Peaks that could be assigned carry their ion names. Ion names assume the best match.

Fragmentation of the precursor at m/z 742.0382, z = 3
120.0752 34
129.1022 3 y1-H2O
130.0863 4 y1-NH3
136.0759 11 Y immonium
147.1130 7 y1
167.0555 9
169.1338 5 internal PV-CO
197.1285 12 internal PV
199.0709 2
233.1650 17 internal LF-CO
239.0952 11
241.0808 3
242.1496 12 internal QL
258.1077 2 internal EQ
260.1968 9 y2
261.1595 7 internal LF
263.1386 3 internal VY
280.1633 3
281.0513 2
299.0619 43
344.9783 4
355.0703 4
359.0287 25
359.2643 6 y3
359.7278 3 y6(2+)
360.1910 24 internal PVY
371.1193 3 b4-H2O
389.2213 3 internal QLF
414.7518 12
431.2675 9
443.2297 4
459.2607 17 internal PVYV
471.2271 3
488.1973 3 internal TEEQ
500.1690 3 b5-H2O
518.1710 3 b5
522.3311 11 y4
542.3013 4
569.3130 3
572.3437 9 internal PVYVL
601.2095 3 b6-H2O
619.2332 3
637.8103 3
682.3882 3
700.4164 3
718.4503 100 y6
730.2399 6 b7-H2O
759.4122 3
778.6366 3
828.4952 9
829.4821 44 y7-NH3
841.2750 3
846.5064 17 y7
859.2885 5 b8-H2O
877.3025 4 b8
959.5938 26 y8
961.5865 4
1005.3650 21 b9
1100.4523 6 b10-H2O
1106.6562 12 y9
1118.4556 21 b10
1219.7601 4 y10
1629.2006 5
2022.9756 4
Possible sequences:
- N(+0.98)GSEETEEQLFIQPVYVLK | 98%
Mods: deamidation on N1 | Elemental formula: C100H154N22O35 | Precursor error: -0.9 ppm | Share of listed intensity explained: 68% | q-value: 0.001 | From protein: DnaJ protein, putative (PF3D7_0823800, Q8IB72) | Taxon: Plasmodium falciparum | Observed mass: 2223.093 Da | Order not shown by the fragments: N1-E5, T6-E8, P14-V15

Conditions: Organism of origin: Plasmodium falciparum 3D7. The study tests how inhibiting N-myristoyltransferase with IMP-1002 during schizogony affects protein myristoylation in synchronized blood-stage Plasmodium falciparum. Parasites were metabolically labelled with the myristic acid analogue YnMyr for 11 hours (34 to 45 hours post-invasion) in the presence of IMP-1002 or DMSO. Labelled proteins were click-tagged, enriched on neutravidin and quantified label-free, with 3 biological replicates each injected 3 times. Sample conditions: strain: 3D7; material: schizont-stage parasites (saponin-lysed infected erythrocytes); treatment: vehicle (DMSO); time: 11 hours labelling, 34 to 45 hours post-invasion; medium: RPMI 1640 with Albumax II; extract: YnMyr-labelled proteins, neutravidin enriched. The protease here was trypsin. Instrument: Q Exactive.